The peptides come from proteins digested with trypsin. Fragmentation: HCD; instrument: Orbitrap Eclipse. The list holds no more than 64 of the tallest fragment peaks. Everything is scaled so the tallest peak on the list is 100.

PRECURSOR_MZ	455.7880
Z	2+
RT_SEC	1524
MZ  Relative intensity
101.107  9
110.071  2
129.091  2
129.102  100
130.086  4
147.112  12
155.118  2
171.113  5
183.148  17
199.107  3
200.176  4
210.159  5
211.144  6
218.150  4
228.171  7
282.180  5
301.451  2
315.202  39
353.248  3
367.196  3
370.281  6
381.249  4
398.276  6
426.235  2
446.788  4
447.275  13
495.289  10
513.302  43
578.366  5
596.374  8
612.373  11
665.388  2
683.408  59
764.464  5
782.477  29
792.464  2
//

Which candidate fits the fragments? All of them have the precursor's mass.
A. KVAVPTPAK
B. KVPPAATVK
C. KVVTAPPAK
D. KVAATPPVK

The answer is A, KVAVPTPAK. Tally of matched b and y ions: 11 for A, 6 for B, 8 for C and 7 for D.

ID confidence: 99%
Identified fragments: 101.107 -> a1, 129.102 -> y1-H2O, 130.086 -> y1-NH3, 147.112 -> y1, 171.113 -> int VA, 199.107 -> int PT, 200.176 -> a2, 210.159 -> b2-H2O, 211.144 -> b2-NH3, 218.150 -> y2, 228.171 -> b2, 282.180 -> b3-NH3, 315.202 -> y3, 367.196 -> int PTPA, 370.281 -> a4, 381.249 -> b4-NH3, 398.276 -> b4, 446.788 -> precursor-H2O²⁺, 447.275 -> precursor-NH3²⁺, 495.289 -> y5-H2O, 513.302 -> y5, 578.366 -> b6-H2O, 596.374 -> b6, 612.373 -> y6, 683.408 -> y7, 764.464 -> b8, 782.477 -> y8